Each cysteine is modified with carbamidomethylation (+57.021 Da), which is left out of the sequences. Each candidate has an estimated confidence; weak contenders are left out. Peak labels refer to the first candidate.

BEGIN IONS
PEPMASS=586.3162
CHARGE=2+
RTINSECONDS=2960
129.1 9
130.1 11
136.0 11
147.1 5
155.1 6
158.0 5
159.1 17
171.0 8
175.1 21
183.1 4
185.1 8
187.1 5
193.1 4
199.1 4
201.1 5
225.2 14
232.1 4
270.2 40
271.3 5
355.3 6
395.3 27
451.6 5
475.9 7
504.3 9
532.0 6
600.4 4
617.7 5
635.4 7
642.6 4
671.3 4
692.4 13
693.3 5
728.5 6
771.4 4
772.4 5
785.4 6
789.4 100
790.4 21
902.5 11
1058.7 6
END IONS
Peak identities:
y(1) +R: 175.1
y(5): 504.3
y(6) +M: 635.4
y(7) +G: 692.4
y(8) +P: 789.4
y(8)²⁺: 395.3
y(9) +L: 902.5
y(11) +GV: 1058.7
b(2) +LG: 171.0
b(3) +V: 270.2
y(1)-NH3: 158.0
y(8)-H2O: 771.4
y(8)-NH3: 772.4
a(4): 355.3
y(7) iso1: 693.3
y(8) iso1: 790.4
What it could be:
1) LGVLPGMGGSQR - 99%
Modified residues: none
Chemical formula: C49H86N16O15S
Mass error: -0.1 ppm
Explained intensity: 65%
Backbone bonds with an ion: 8 of 11
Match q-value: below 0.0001
Protein's organism: Mycolicibacterium smegmatis
Precursor neutral mass: 1170.618 Da

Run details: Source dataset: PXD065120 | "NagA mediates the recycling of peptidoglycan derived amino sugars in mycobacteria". Sample species: Mycolicibacterium smegmatis. Sample conditions: material: whole cells; medium: Middlebrook 7H9; time: mid-exponential phase (OD600 0.8); genotype: wild type. The proteins underwent trypsin digestion. Mass spectrometer used: Orbitrap Fusion. Fragments were measured at unit resolution, so match them within 0.5 m/z.